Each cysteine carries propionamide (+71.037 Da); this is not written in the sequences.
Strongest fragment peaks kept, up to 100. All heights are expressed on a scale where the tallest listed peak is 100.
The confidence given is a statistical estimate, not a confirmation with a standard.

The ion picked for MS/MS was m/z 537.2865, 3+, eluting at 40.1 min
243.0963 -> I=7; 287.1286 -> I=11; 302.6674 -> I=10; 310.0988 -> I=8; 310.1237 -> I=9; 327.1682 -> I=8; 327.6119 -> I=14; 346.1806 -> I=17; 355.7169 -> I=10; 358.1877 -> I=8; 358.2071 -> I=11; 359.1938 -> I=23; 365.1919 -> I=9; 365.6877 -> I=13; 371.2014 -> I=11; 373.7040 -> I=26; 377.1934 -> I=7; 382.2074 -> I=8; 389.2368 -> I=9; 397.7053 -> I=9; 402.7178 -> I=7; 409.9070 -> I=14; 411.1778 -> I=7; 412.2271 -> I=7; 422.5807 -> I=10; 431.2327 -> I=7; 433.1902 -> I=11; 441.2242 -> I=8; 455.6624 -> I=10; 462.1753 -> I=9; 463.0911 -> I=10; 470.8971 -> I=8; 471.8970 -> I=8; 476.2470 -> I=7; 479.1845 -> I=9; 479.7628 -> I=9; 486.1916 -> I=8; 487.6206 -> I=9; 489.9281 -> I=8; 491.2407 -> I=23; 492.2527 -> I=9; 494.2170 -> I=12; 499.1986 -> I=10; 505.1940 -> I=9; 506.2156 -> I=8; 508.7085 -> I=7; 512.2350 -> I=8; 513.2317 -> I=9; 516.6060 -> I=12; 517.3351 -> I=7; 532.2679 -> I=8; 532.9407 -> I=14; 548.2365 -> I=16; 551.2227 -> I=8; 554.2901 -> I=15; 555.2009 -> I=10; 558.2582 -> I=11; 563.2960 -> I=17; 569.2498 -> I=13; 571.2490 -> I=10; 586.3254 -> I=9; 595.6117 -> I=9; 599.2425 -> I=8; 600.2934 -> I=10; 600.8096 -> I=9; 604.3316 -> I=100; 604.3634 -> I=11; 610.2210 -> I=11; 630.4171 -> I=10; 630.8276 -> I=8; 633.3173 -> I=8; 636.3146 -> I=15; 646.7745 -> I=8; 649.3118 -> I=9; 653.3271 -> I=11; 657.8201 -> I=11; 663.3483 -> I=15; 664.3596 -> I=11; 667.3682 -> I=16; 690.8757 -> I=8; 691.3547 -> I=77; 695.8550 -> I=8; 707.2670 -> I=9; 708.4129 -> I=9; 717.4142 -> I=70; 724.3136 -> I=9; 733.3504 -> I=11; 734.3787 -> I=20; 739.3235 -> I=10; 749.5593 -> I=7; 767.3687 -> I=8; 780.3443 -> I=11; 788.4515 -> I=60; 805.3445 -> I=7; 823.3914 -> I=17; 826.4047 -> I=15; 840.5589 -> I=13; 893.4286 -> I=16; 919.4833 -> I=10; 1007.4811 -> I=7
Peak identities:
m/z 302.67: y5++
m/z 346.18: b6++
m/z 358.21: y3-H2O
m/z 359.19: y3-NH3
m/z 491.24: y4
m/z 563.30: b5
m/z 586.33: y5-H2O
m/z 604.33: y5
m/z 691.35: b6
m/z 717.41: y6
m/z 788.45: y7
m/z 893.43: b8
m/z 919.48: y8
Sequence: LSHPQQMALLDQTK, 90%
Calculated monoisotopic mass: 1608.8294 Da
Error: +5.1 ppm
Matched intensity: 33%
Protein: Talin-1 (TLN1, Q9Y490)
Residues: 1753-1766
Species: Homo sapiens
Measured neutral mass: 1608.838 Da
Termini: one end was not made by the enzyme

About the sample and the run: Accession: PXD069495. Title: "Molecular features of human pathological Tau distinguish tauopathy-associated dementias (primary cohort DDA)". Sample origin: Homo sapiens. Experimental condition: material: cerebral cortex; clinical group: Alzheimer disease; extract: sarkosyl-insoluble fraction. The peptides result from digestion with trypsin. Instrument: timsTOF Pro.